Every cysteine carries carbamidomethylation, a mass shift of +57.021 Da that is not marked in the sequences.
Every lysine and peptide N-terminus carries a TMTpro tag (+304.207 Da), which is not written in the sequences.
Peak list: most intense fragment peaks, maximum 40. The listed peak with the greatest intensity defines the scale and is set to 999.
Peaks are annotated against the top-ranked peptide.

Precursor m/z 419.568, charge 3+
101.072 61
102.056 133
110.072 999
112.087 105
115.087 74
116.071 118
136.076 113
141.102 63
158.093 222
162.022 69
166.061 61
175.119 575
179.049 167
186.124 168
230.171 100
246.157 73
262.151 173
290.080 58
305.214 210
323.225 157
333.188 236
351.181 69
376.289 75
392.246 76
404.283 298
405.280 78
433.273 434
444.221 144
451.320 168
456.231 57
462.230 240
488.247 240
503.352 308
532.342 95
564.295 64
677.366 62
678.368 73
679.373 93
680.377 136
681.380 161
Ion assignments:
175.119	y1
262.151	y2
488.247	y4
404.283	b1
503.352	b2
158.093	y1-NH3
376.289	a1
102.056	imm(E)
110.072	imm(H)
112.087	imm(R-NH3)
305.214	tag ion
Match: VVHEPESR, probability 99%
Share of listed intensity explained: 49%; Precursor neutral mass: 1255.682 Da; Order not shown by the fragments: H3-E4, P5-E6

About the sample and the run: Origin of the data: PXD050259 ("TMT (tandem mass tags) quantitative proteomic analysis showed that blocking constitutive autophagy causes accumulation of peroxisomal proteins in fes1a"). Taxonomy: Arabidopsis thaliana. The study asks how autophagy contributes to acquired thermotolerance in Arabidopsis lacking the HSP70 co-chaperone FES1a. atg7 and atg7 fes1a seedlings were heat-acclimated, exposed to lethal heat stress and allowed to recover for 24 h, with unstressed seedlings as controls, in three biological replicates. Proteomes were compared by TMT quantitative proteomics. Protein cleavage by trypsin. Fragmentation: HCD; instrument: Q Exactive HF.